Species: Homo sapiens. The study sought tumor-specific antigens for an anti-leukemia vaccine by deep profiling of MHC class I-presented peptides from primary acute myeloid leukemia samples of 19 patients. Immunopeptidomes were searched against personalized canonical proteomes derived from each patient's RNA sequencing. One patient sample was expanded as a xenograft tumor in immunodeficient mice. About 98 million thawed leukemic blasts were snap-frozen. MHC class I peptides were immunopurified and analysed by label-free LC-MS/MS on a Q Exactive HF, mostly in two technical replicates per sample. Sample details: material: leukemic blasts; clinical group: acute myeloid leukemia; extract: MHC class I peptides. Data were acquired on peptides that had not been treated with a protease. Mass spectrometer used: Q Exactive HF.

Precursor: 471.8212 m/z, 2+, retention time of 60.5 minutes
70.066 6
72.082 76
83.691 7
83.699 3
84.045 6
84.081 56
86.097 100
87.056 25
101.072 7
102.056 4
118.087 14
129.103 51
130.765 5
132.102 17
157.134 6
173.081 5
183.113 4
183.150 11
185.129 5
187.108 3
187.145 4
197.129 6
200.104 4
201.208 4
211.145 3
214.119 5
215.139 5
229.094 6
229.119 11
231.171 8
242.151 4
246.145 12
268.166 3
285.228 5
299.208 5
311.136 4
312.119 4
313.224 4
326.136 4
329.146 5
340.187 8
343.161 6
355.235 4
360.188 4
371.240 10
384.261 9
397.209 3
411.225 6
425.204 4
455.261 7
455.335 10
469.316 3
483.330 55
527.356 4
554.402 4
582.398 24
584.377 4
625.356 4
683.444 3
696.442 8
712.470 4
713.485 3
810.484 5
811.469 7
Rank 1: KTIAIGKVL (medium)
Matched peaks:
- y1, 132.102
- y2, 231.171
- y7, 713.485
- b5, 527.356
- b6, 584.377
- b7, 712.470
- internal AIG, 242.151
- internal IGK, 299.208
- internal IAIG, 355.235
- V immonium, 72.082
- K-NH3 immonium, 84.081
- L/I immonium, 86.097
Apparently also in the isolation window: KLAAVVNNL (2+), giving y2 246.145, b3 313.224, y3 360.188, b4 384.261, b5 483.330, b6 582.398, b7 696.442, b8 810.484